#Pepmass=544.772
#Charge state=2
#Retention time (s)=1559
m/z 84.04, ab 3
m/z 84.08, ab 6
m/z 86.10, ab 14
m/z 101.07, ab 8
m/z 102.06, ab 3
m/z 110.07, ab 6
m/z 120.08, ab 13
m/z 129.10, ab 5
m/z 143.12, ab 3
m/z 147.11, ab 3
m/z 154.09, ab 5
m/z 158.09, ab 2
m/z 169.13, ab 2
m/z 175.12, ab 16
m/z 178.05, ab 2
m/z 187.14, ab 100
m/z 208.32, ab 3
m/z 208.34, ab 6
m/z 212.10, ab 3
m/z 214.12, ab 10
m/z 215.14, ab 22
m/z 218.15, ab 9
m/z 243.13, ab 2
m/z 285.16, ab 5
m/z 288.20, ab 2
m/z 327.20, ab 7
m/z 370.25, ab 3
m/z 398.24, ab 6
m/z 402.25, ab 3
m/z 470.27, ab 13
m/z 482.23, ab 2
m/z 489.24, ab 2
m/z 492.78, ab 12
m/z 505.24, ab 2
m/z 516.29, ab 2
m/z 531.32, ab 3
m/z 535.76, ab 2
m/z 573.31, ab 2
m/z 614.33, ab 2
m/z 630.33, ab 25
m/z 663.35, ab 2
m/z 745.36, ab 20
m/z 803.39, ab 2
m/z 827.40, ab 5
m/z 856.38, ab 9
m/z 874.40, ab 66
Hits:
#1 TIEDGGNGGIR - very high, 99%
Share of listed intensity explained: 66%
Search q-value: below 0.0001
From protein: Integral membrane protein MviN (RAM_47945, A0A9R0UEC5)
Order taken from the database: T1-I2
Matched peaks: 175.12 [y1], 288.20 [y2], 402.25 [y4], 516.29 [y5], 573.31 [y6], 630.33 [y7], 745.36 [y8], 874.40 [y9], 215.14 [b2], 158.09 [y1-NH3], 856.38 [y9-H2O], 187.14 [a2], 535.76 [parent-H2O²⁺], 243.13 [internal IE], 84.04 [immonium E-H2O], 86.10 [immonium L/I], 102.06 [immonium E]

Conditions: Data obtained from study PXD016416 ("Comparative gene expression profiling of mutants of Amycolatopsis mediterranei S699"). Sample organism: Amycolatopsis mediterranei S699. Experimental condition: material: cells. Digestion of the proteins employed trypsin. For these measurements the instrument was Q Exactive.